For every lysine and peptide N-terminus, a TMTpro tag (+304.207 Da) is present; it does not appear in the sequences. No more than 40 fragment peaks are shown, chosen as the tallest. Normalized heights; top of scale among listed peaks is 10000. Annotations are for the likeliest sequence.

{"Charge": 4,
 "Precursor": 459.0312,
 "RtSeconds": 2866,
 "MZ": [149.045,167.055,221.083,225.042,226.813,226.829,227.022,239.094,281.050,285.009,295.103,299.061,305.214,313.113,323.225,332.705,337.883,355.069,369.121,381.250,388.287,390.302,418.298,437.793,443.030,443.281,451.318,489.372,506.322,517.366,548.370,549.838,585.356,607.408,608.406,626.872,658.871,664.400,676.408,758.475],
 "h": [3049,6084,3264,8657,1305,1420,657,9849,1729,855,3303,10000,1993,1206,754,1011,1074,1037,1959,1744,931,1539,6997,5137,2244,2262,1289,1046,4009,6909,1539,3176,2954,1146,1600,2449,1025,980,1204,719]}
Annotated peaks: y1 at 451.318; y2 at 548.370; y4^2 at 381.250; y5^2 at 437.793; y6^2 at 506.322; y6^3 at 337.883; y7^2 at 549.838; y8^2 at 585.356; y9^2 at 658.871; b1 at 418.298; b2 at 517.366; b3 at 664.400; y9-64^2 at 626.872; b5-64 at 758.475; a1 at 390.302; a2 at 489.372; p-64^4 at 443.030; whole tag at 305.214; p-64^4 M+1 at 443.281
Peptide matches:
  LVM[Oxidation]ASHLGRPK (uncertain)
  IVM[Oxidation]ASHLGRPK (outside chance)
These differ only by I and L, which have the same mass.

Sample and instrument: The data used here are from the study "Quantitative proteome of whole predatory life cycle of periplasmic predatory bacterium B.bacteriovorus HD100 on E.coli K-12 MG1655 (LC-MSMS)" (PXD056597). Source species: Bdellovibrio bacteriovorus HD100. Recorded for this sample: strain: HD100 and K-12 MG1655; material: cell pellet; genotype: wild type; medium: Ca/HEPES buffer. The sample was digested using trypsin. Spectrometer: Orbitrap Fusion Lumos.